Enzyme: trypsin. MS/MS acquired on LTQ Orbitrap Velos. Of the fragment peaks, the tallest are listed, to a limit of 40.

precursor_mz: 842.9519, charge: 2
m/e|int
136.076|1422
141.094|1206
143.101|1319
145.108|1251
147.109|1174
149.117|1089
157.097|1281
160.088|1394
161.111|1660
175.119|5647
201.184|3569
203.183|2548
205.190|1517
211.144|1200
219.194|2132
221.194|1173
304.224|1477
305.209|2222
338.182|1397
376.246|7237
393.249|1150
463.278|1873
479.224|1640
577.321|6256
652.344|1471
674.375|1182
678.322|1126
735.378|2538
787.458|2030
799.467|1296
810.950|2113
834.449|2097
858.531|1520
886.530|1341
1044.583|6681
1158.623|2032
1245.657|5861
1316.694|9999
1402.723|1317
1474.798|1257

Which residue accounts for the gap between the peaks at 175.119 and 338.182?
Difference 163.063, in line with tyrosine (Y) (residue mass 163.063).

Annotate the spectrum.
- y(1), 175.119
- y(2), 338.182
- y(5), 652.344
- b(1), 376.246
- b(2), 463.278
- b(3), 577.321
- b(4), 674.375
- b(5), 787.458
- b(6), 886.530
- y(6)-CH4SO, 735.378
- y(9)-CH4SO, 1044.583
- y(10)-CH4SO, 1158.623
- y(11)-CH4SO, 1245.657
- a(6), 858.531
- parent-CH4SO(2+), 810.950
- parent-NH3(2+), 834.449
- imm. Y, 136.076
- tag ion, 305.209

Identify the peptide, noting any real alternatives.
(itraq8)-ASNPLVM(ox)VQSYR
Probability correct: 99%

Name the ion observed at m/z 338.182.
The peak at m/z 338.182 is assigned to y(2), which represents the last 2 residues (YR), charge 1+.

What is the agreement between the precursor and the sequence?
The calculated m/z comes out at 842.9533, for an error of -1.7 ppm.

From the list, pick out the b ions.
b1, b2, b3, b4, b5 and b6.